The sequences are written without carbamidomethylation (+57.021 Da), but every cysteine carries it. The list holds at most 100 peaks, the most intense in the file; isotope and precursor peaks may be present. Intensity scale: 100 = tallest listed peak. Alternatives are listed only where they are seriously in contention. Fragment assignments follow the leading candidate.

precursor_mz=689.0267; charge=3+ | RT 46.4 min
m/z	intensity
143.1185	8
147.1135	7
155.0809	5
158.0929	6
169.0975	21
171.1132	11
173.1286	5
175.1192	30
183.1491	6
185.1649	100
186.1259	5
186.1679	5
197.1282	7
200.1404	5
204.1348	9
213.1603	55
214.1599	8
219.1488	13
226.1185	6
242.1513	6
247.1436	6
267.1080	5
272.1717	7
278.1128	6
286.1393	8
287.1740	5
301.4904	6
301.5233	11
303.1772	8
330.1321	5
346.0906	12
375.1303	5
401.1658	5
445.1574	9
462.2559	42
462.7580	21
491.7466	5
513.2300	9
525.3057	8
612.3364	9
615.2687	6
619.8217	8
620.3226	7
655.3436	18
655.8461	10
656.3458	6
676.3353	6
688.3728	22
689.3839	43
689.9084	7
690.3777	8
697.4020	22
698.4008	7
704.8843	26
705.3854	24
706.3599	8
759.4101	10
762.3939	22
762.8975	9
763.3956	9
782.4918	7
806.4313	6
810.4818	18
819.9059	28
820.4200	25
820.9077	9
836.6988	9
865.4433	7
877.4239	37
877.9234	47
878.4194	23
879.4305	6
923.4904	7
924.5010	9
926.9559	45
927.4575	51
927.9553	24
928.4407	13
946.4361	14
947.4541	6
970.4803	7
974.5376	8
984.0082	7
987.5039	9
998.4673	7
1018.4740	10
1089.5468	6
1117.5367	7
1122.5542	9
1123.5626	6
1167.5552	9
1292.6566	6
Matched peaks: 175.1192: y1 +R, 923.4904: y8, 462.2559: y8++, 619.8217: y11++ +VTD, 655.3436: y12++ +A, 704.8843: y13++ +V, 762.3939: y14++ +D, 819.9059: y15++ +D, 877.4239: y16++ +D, 926.9559: y17++ +V, 213.1603: b2 +VL, 158.0929: y1-NH3, 706.3599: y6-NH3, 1122.5542: y10-NH3, 1292.6566: y12-NH3, 185.1649: a2, 143.1185: internal VA-CO, 171.1132: internal VA, 286.1393: internal DVA, 330.1321: internal VDD, 346.0906: internal DDD, 401.1658: internal DDVA, 445.1574: internal VDDD, 186.1679: a2 isotope, 462.7580: y8++ isotope, 620.3226: y11++ isotope, 655.8461: y12++ isotope, 656.3458: y12++ 2nd isotope, 705.3854: y13++ isotope, 762.8975: y14++ isotope, 763.3956: y14++ 2nd isotope, 877.9234: y16++ isotope, 878.4194: y16++ 2nd isotope, 924.5010: y8 isotope, 927.4575: y17++ isotope, 927.9553: y17++ 2nd isotope, 1123.5626: y10-NH3 isotope
Best candidate: VLVDDDVAVTDSLYTAGRR [confident]
Formula: C88H145N25O32
Monoisotopic mass: 2064.0487 Da
Error: +4.6 ppm
Share of listed intensity explained: 60%
Source protein: Dihydroxyacetone kinase subunit DhaK (dhaK, A0ABY6I3V5)
Protein positions: 130-148
Species: Streptomyces peucetius
Stretches of unproven order: V1-L2, V9-D11, S12-R18

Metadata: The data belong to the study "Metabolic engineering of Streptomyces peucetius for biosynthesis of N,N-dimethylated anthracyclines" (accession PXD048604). The sample analysed here came from Streptomyces peucetius subsp. caesius. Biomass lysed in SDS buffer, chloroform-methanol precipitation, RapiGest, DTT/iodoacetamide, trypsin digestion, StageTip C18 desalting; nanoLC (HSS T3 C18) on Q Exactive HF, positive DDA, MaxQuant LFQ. The digestion used trypsin. MS/MS on Q Exactive HF, fragmentation by HCD.